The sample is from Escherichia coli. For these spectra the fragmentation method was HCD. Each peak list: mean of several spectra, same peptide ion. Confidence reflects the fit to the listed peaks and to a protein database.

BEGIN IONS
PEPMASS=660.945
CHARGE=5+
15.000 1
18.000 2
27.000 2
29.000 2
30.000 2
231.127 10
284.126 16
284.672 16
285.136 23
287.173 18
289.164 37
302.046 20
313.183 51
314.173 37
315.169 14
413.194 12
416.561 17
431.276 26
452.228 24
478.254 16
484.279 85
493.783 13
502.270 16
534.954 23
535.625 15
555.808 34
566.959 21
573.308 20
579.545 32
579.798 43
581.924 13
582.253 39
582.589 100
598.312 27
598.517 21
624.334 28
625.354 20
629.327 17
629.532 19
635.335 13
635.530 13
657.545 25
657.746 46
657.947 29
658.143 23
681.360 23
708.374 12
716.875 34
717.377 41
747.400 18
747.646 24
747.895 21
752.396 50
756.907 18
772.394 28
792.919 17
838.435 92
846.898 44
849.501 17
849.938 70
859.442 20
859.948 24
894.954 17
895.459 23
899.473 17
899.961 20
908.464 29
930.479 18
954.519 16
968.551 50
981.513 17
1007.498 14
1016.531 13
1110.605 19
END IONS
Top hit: SAGVHGLVKHPADATAADVAANHGVSLEGHAGRK
Conf.: 0.99
Calculated monoisotopic mass: 3299.6872 Da | Cleavages seen: 19 of 33 | Protein match: Low molecular weight protein-tyrosine-phosphatase Etp (etp, P0ACZ2) | Residues: 38-71 | Organism: Escherichia coli | Residues whose order the peaks leave open: S1-A2, G3-V4, G6-K9, P11-D13, A14-T15, G24-V25, S26-E28, A31-K34
Annotated peaks:
- y4, 431.276
- y5 2+, 284.672
- y6, 625.354
- y6 2+, 313.183
- y9, 954.519
- y11, 1110.605
- y11 2+, 555.808
- y12 2+, 624.334
- y12 3+, 416.561
- y13 2+, 681.360
- y14 2+, 716.875
- y14 3+, 478.254
- y15 2+, 752.396
- y16 3+, 534.954
- y17 2+, 859.442
- y17 3+, 573.308
- y18 2+, 894.954
- y19 2+, 930.479
- y21 2+, 1016.531
- y24 3+, 772.394
- y32 5+, 629.327
- b4, 315.169
- b5, 452.228
- b9, 849.501
- b10 2+, 493.783
- b13 2+, 635.335
- b16 2+, 756.907
- b18 2+, 849.938
- b18 3+, 566.959
- b19 2+, 899.473
- y14-NH3 2+, 708.374
- y16-H2O 2+, 792.919
- b10-H2O, 968.551
- b16-H2O 2+, 747.895
- a4, 287.173
- parent-NH3 5+, 657.545
- int(PAD), 284.126
- y32 5+ isotope, 629.532
- parent-NH3 5+ isotope, 657.746
- parent-NH3 5+ 2nd isotope, 657.947
- parent-NH3 5+ 3rd isotope, 658.143
- y14 2+ isotope, 717.377
- y17 2+ isotope, 859.948
- y18 2+ isotope, 895.459
- b19 2+ isotope, 899.961